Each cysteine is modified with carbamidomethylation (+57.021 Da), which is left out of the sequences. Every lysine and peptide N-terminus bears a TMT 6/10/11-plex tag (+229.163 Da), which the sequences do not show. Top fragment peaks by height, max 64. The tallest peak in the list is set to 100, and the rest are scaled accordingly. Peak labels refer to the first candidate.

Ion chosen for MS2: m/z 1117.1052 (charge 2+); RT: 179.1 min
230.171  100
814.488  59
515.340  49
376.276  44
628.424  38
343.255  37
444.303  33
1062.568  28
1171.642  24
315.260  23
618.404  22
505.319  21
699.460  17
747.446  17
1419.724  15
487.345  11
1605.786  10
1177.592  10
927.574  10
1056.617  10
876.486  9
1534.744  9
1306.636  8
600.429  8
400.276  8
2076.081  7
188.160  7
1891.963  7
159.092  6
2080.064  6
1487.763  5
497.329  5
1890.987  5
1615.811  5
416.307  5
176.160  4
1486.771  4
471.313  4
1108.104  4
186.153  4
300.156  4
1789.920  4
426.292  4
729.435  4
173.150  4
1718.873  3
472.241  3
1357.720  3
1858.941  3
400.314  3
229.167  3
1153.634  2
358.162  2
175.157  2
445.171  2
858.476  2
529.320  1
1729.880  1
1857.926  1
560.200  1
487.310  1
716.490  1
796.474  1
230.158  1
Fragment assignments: 376.276 -> y1 +K, 505.319 -> y2 +E, 618.404 -> y3 +L, 747.446 -> y4 +E, 876.486 -> y5 +E, 1062.568 -> y6 +W, 1177.592 -> y7 +D, 1306.636 -> y8 +E, 1419.724 -> y9 +L, 1534.744 -> y10 +D, 1605.786 -> y11 +A, 1718.873 -> y12 +L, 1789.920 -> y13 +A, 343.255 -> b1 +L, 444.303 -> b2 +T, 515.340 -> b3 +A, 628.424 -> b4 +L, 699.460 -> b5 +A, 814.488 -> b6 +D, 927.574 -> b7 +L, 1056.617 -> b8 +E, 1171.642 -> b9 +D, 1357.720 -> b10 +W, 1486.771 -> b11 +E, 1615.811 -> b12 +E, 1857.926 -> b14 +LE, 487.310 -> y2-H2O, 729.435 -> y4-H2O, 858.476 -> y5-H2O, 426.292 -> b2-H2O, 497.329 -> b3-H2O, 796.474 -> b6-H2O, 1153.634 -> b9-H2O, 315.260 -> a1, 416.307 -> a2, 487.345 -> a3, 600.429 -> a4, 1108.104 -> precursor-H2O 2+, 300.156 -> int LAD, 358.162 -> int DLE, 445.171 -> int WEE, 560.200 -> int EDWE, 159.092 -> imm. W, 230.171 -> whole tag, 1487.763 -> b11 13C, 1858.941 -> b14 13C
Likeliest peptide: LTALADLEDWEELEK [99%]
Modified residues: only the fixed ones | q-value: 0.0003 | Protein match: Vacuolar protein sorting-associated protein 16 homolog (VPS16, Q9H269) | Protein positions: 731-745 | Organism: Homo sapiens | Order taken from the database: none

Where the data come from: Sample: Homo sapiens. Recorded for this sample: material: lung tissue; clinical group: never-smoker lung adenocarcinoma without EGFR or ALK alteration; extract: tryptic peptides, high-pH reversed-phase fraction, global proteome; fraction: 14. The peptides result from digestion with trypsin. Spectra were recorded on Q Exactive using HCD fragmentation.